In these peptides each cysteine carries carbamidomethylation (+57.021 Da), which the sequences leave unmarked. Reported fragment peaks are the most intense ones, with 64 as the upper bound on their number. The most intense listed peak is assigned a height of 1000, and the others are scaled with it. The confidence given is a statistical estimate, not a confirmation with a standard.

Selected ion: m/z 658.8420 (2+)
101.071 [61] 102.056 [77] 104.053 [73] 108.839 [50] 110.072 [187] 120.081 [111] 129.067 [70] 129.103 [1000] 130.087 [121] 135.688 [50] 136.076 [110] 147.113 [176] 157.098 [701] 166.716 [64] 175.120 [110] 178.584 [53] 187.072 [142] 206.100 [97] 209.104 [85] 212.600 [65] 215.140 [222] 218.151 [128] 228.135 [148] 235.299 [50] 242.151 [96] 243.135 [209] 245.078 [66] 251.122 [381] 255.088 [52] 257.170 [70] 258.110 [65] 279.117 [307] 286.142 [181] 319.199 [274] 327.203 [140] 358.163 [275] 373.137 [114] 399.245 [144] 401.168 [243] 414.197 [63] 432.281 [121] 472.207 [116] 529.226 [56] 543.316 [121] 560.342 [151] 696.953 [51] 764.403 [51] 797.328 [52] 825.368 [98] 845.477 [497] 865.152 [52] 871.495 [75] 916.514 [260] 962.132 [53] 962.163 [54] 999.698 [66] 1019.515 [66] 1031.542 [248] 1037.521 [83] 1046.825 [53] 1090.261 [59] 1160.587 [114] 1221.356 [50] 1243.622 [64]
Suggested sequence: [Carbamyl]-LEDAGEVQLTAK
P(correct): 99%
Mass error: +5.7 ppm
Share of listed intensity explained: 61%
Source protein: Titin (TTN, Q8WZ42)
Residues: 13186-13197
Organism: Homo sapiens
Measured neutral mass: 1315.669 Da
Matched peaks:
101.071 [61](Imm-Q) 102.056 [77](Imm-E) 104.053 [73](none) 108.839 [50](none) 110.072 [187](none) 120.081 [111](none) 129.067 [70](internal-AG) 129.103 [1000](a1) 130.087 [121](y1-NH3) 135.688 [50](none) 136.076 [110](none) 147.113 [176](y1) 157.098 [701](b1) 166.716 [64](none) 175.120 [110](none) 178.584 [53](none) 187.072 [142](internal-DA) 206.100 [97](none) 209.104 [85](none) 212.600 [65](none) 215.140 [222](internal-LT) 218.151 [128](y2) 228.135 [148](internal-VQ) 235.299 [50](none) 242.151 [96](internal-QL) 243.135 [209](none) 245.078 [66](internal-ED) 251.122 [381](none) 255.088 [52](none) 257.170 [70](none) 258.110 [65](internal-AGE) 279.117 [307](none) 286.142 [181](b2) 319.199 [274](y3) 327.203 [140](none) 358.163 [275](none) 373.137 [114](internal-EDAG) 399.245 [144](none) 401.168 [243](b3) 414.197 [63](internal-GEVQ) 432.281 [121](y4) 472.207 [116](b4) 529.226 [56](b5) 543.316 [121](y5-NH3) 560.342 [151](y5) 696.953 [51](none) 764.403 [51](none) 797.328 [52](none) 825.368 [98](none) 845.477 [497](y8) 865.152 [52](none) 871.495 [75](none) 916.514 [260](y9) 962.132 [53](none) 962.163 [54](none) 999.698 [66](none) 1019.515 [66](none) 1031.542 [248](y10) 1037.521 [83](none) 1046.825 [53](none) 1090.261 [59](none) 1160.587 [114](y11) 1221.356 [50](none) 1243.622 [64](none)

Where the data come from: Species sampled: Homo sapiens. Experimental condition: clinical group: histologically normal; time: adult; material: heart; extract: basic reversed-phase peptide fractionation; method: basic reversed-phase fractionation, LTQ Orbitrap Velos; fraction: 12. The proteins were cleaved with trypsin. The technique used to fragment the peptides was HCD.